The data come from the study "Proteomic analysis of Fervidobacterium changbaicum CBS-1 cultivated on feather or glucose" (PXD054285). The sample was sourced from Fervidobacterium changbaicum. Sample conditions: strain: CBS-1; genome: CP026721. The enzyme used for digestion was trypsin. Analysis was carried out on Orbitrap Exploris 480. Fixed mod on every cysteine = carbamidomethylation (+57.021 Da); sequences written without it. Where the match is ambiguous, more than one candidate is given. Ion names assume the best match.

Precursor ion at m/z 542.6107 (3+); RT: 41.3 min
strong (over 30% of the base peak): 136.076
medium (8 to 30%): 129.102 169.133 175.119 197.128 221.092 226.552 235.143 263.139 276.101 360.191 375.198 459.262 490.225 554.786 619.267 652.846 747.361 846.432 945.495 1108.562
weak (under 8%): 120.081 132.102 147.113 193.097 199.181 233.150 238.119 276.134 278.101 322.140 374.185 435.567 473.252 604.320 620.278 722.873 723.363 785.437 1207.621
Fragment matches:
| m/z | ion |
|---|---|
| 136.076 | immonium Y |
| 169.133 | internal PV-CO |
| 175.119 | y1+ |
| 193.097 | a2+ |
| 197.128 | internal PV |
| 221.092 | b2+ |
| 235.143 | internal VY-CO |
| 263.139 | internal VY |
| 322.140 | b3+ |
| 360.191 | internal PVY |
| 374.185 | y6++ |
| 375.198 | y3+ |
| 435.567 | y11+++ |
| 459.262 | internal PVYV |
| 473.252 | y8++ |
| 490.225 | y4+ |
| 554.786 | y9++ |
| 604.320 | y10++ |
| 619.267 | y5+ |
| 652.846 | y11++ |
| 722.873 | y13-H2O++ |
| 723.363 | y13-NH3++ |
| 747.361 | y6+ |
| 846.432 | y7+ |
| 945.495 | y8+ |
| 1108.562 | y9+ |
| 1207.621 | y10+ |
Best hit: YGTPVYVVKEDAER - high
Elemental formula: C73H112N18O24 | Calculated mass: 1624.8097 Da | Error: +0.4 ppm | Intensity explained: 80% | Bonds covered: 11 of 13 | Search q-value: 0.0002 | Protein's organism: Fervidobacterium changbaicum | Measured neutral mass: 1624.810 Da